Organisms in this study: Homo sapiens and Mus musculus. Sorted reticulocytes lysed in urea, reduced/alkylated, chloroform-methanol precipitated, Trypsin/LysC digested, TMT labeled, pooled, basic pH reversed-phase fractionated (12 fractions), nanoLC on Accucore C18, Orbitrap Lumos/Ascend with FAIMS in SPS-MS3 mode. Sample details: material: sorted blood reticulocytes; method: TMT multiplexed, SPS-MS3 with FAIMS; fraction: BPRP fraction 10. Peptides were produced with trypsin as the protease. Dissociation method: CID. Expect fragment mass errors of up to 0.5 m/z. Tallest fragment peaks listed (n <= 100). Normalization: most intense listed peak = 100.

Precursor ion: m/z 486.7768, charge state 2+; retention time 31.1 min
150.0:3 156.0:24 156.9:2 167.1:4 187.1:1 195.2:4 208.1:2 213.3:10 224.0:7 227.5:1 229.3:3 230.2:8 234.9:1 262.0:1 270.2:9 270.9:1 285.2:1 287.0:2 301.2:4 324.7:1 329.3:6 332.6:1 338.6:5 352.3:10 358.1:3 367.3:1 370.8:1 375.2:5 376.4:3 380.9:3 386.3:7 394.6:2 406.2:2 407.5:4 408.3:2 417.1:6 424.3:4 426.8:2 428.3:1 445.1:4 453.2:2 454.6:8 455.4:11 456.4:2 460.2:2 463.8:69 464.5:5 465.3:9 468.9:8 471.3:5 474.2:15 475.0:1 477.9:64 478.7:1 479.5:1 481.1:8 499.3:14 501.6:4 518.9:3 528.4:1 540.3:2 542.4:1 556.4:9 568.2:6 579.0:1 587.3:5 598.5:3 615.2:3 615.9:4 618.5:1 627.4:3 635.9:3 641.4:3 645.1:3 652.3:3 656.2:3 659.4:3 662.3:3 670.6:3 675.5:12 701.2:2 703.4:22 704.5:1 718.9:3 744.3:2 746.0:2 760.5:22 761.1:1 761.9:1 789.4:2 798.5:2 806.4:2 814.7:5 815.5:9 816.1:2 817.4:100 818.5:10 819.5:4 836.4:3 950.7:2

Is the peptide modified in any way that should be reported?
Yes, namely a TMT 6/10/11-plex tag on the N-terminus.

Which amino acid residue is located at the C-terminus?
Histidine, i.e. H.

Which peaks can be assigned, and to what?
156.0 y1, 213.3 y2, 270.2 y3, 386.3 b2, 417.1 y4, 471.3 a3, 474.2 y5, 477.9 precursor-H2O^2+, 499.3 b3, 556.4 b4, 587.3 y6, 703.4 b5, 704.5 b5 iso1, 760.5 b6, 817.4 b7, 818.5 b7 iso1

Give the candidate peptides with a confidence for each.
(tmt)-GVIGFGGH, probability 99%